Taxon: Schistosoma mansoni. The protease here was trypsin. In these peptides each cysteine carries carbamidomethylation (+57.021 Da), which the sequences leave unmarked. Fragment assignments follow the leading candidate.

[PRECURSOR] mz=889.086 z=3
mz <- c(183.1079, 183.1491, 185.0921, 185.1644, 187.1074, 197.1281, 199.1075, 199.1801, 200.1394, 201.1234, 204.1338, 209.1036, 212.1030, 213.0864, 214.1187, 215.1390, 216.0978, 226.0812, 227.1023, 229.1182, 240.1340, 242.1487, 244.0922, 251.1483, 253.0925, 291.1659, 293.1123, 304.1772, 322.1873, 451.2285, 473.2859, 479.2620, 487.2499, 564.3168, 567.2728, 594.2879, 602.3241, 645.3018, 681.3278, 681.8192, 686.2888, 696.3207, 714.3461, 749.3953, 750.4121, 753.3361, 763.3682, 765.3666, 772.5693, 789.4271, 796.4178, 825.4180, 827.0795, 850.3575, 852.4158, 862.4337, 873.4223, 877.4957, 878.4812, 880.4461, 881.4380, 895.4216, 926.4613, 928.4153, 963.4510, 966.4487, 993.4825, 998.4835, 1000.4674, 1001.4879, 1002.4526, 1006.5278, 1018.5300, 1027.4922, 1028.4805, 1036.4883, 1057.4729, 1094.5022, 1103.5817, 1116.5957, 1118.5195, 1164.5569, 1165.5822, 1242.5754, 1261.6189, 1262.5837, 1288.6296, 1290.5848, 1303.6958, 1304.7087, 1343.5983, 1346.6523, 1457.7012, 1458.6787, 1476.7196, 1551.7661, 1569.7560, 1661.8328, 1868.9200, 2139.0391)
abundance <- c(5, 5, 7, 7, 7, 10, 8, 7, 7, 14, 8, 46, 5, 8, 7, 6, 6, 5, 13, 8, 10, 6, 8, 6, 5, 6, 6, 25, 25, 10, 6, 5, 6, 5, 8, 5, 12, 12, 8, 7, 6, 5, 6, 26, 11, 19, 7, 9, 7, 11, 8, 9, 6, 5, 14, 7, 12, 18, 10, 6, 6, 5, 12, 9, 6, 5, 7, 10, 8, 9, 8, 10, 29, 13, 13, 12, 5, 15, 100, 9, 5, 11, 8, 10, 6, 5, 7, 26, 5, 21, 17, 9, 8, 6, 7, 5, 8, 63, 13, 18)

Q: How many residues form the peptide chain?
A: It has 23 residues.

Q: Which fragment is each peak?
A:
473.2859: y4
602.3241: y5
749.3953: y6
877.4957: y7
1006.5278: y8
1103.5817: y9
1346.6523: y11
1036.4883: y18++
229.1182: b2
479.2620: b4
240.1340: b4++
594.2879: b5
928.4153: b9
1027.4922: b10
1457.7012: y12-H2O
1458.6787: y12-NH3
201.1234: a2
214.1187: int GGV

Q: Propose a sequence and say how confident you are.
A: LDIHDGYGGVYENEPEKFENIAR - 99%